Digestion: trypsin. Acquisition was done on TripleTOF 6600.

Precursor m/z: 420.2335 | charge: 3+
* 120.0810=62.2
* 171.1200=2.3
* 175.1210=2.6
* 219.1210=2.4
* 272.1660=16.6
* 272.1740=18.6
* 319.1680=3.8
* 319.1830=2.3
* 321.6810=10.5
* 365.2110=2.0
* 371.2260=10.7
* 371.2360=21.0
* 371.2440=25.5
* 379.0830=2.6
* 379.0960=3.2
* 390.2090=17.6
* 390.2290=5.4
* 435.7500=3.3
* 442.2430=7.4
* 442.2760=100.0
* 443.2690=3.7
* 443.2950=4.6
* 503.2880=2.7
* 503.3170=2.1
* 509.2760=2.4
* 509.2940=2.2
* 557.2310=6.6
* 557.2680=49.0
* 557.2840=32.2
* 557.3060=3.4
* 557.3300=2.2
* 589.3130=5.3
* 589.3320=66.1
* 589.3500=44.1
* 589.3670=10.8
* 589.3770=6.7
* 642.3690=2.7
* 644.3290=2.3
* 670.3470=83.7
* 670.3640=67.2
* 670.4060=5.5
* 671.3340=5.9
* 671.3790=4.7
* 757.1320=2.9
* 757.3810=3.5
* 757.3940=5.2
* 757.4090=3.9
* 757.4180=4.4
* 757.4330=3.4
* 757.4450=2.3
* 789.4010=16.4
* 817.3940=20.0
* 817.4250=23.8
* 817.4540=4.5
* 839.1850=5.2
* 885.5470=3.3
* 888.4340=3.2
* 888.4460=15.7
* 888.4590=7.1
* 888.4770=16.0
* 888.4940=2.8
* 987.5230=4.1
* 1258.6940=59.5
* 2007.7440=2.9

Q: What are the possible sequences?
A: VREGDIFAVPR
How sure: 99%
Runners-up: none found

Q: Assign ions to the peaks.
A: 120.0810 b2-NH3++; 175.1210 y1; 272.1740 y2; 371.2440 y3; 442.2430 b4; 442.2760 y4; 557.2680 b5; 589.3500 y5; 670.3470 b6; 817.4250 b7; 817.4540 y7; 888.4590 b8; 987.5230 b9; 1258.6940 p

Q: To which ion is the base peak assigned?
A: At m/z 442.2760 the ion is y4, which denotes the last 4 residues (AVPR), charge 1+.

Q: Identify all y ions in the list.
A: y1, y2, y3, y4, y5 and y7.

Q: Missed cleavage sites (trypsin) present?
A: n = 1; after R2.